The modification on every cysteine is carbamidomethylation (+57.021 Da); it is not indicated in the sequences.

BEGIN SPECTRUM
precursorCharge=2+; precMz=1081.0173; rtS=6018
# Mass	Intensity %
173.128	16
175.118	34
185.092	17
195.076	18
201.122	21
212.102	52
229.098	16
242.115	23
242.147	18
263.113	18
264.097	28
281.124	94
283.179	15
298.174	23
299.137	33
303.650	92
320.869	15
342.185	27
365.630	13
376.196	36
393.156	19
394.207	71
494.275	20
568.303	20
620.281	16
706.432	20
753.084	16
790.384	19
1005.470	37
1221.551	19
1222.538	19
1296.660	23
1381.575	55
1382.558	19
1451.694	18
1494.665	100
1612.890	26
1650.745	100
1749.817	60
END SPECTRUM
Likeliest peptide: NPSIVGVLCTDSQGLN(+0.98)LGCR - 0.55 / something else - 0.45
Precursor neutral mass: 2160.020 Da
Peak labels:
int. SI-CO 173.128
y(1) 175.118
int. PS 185.092
b(2)-NH3 195.076
int. SI 201.122
b(2) 212.102
b(3)-H2O 281.124
int. PSI 298.174
b(3) 299.137
b(4)-H2O 394.207
b(6) 568.303
y(5) 620.281
y(7) 790.384
y(9) 1005.470
y(11) 1221.551
y(12) 1381.575
y(13) 1494.665
y(15) 1650.745
y(16) 1749.817

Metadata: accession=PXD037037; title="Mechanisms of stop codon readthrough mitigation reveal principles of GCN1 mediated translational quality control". Species listed for the study: Caenorhabditis elegans and Homo sapiens. The protease here was trypsin. Fragment spectra were generated by HCD and measured on Q Exactive HF.